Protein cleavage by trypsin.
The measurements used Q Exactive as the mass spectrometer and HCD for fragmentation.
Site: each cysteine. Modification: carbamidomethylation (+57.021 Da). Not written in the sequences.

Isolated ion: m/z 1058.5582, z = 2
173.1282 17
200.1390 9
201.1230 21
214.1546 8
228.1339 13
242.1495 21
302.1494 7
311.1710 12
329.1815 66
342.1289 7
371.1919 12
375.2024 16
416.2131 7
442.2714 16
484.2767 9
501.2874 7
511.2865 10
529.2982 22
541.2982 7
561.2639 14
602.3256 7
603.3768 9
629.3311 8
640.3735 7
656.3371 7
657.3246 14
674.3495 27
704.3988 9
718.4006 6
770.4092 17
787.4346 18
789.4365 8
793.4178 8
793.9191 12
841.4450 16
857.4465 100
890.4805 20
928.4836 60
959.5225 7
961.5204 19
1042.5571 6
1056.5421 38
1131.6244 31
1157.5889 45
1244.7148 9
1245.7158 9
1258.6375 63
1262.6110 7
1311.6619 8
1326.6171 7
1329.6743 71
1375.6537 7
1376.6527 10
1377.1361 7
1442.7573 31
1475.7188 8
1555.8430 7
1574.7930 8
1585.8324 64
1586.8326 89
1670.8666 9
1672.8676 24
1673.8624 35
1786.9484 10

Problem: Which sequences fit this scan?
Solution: NLFADLLATTQAPSATATGPR
Estimated probability: 99%

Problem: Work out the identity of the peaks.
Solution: a2 = 200.1390, b2 = 228.1339, b3 = 375.2024, b5 = 561.2639, y6 = 602.3256, b6-H2O = 656.3371, b6-NH3 = 657.3246, b6 = 674.3495, b7-NH3 = 770.4092, b7 = 787.4346, b8-NH3 = 841.4450, y9 = 857.4465, y10 = 928.4836, b9 = 959.5225, b10-H2O = 1042.5571, y11 = 1056.5421, y12 = 1157.5889, y13 = 1258.6375, y14-H2O = 1311.6619, y14 = 1329.6743, y15 = 1442.7573, y16 = 1555.8430, y17 = 1670.8666
Another precursor seems to contribute: SLQLSPDELGLATADLETLK [z=2] - b2 = 201.1230, b3 = 329.1815, b5 = 529.2982, y6 = 718.4006, y7 = 789.4365, y8 = 890.4805, y9 = 961.5204, y11 = 1131.6244, y12 = 1244.7148, y15 = 1585.8324, y16 = 1672.8676